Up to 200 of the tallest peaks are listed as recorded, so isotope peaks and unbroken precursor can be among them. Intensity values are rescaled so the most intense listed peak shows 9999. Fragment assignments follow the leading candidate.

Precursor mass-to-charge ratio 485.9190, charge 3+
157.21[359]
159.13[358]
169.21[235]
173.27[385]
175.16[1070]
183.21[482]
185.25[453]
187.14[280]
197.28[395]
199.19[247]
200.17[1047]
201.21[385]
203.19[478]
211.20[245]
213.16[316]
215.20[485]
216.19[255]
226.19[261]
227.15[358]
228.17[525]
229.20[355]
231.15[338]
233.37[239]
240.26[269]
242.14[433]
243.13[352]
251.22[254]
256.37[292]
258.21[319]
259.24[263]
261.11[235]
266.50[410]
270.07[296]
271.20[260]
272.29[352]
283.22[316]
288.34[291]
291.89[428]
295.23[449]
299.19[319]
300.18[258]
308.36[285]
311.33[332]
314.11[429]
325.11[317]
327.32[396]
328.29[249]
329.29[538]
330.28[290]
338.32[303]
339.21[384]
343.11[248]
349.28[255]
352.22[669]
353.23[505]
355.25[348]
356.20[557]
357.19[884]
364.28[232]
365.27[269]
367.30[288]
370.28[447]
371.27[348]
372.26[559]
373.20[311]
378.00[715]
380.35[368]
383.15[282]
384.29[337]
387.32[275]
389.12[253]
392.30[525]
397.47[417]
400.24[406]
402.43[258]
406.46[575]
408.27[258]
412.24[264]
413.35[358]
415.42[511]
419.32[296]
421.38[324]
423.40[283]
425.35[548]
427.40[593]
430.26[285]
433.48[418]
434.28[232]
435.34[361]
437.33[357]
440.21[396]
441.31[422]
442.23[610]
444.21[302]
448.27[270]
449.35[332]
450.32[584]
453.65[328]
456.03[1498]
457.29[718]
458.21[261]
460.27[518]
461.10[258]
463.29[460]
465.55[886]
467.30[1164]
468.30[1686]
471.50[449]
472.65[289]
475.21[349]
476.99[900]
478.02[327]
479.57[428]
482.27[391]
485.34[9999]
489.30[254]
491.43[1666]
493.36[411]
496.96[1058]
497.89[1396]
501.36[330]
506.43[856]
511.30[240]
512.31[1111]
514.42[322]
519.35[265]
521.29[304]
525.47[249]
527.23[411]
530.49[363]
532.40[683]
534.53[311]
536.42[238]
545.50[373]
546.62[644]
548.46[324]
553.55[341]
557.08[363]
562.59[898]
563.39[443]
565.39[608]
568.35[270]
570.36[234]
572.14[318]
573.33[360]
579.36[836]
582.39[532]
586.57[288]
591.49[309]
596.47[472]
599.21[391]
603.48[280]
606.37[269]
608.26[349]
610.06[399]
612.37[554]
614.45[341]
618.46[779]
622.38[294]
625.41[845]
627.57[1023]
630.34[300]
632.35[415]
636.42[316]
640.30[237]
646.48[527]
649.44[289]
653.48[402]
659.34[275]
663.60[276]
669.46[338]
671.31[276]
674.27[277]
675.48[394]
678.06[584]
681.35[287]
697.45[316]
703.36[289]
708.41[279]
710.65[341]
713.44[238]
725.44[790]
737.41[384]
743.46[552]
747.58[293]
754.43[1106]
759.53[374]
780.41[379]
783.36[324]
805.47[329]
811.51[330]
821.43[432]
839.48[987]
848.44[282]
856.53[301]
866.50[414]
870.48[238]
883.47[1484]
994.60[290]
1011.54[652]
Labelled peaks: y1 (175.16), b2 (203.19), y6 2+ (378.00), y3 (425.35), y7 2+ (442.23), y8 2+ (506.43), y4 (512.31), b5 (573.33), y5 (625.41), y10 2+ (627.57), y11 2+ (678.06), y6 (754.43), y7 (883.47), y8 (1011.54)
Proposed sequence: TTELQEELSHLR
Confidence: 99%
Modifications: none | Formula: C61H102N18O23 | Theoretical neutral mass: 1454.7365 Da | Backbone bonds with an ion: 9 of 11 | Source protein: Mitochondrial fission regulator (MTFR1L, A0ABM5ETG7) | Protein positions: 125-136 | Measured neutral mass: 1454.735 Da | Residues the ladder does not order: E3-L4, H10-L11

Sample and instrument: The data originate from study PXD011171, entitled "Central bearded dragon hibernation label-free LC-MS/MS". Source species: Pogona vitticeps. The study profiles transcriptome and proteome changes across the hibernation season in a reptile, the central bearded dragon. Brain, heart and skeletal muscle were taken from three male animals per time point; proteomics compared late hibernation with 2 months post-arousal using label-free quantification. Proteolytic enzyme: trypsin. Measurements were performed with Orbitrap Fusion Lumos as the instrument. The fragment scans are low resolution (about ±0.5 m/z).